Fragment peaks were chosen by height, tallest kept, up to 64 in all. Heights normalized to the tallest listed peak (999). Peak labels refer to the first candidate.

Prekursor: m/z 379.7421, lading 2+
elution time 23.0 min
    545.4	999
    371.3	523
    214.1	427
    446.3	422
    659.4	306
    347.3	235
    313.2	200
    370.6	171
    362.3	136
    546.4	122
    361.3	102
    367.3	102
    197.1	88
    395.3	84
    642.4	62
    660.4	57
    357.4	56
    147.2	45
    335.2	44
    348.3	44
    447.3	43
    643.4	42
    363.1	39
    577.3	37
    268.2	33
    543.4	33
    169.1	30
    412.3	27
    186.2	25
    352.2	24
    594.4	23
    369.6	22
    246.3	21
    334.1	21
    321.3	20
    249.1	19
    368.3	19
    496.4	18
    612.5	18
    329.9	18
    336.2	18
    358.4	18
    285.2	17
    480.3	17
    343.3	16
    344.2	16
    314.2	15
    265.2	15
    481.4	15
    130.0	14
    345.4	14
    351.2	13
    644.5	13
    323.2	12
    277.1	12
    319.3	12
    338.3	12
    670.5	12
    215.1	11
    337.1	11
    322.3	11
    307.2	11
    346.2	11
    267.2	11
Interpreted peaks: 147.2 y1, 246.3 y2, 347.3 y3, 446.3 y4, 545.4 y5, 659.4 y6, 214.1 b2, 313.2 b3, 412.3 b4, 642.4 y6-NH3, 197.1 b2-NH3, 395.3 b4-NH3, 594.4 b6-H2O, 186.2 a2, 370.6 parent-H2O^2, 447.3 y4 13C, 546.4 y5 13C, 660.4 y6 13C
Best candidate: VNVVTVK
Conf.: secure
Calculated mass: 757.4698 Da; Precursor mass error: -0.2 ppm; Matched intensity: 66%; Backbone bonds with an ion: 6 of 6; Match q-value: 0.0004; Taxon: Butyrivibrio fibrisolvens; Observed mass: 757.470 Da; Order taken from the database: none

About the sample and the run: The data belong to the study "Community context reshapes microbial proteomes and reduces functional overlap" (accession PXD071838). Digestion was done with trypsin. Precursors were fragmented using CID. Fragment tolerance: 0.5 m/z.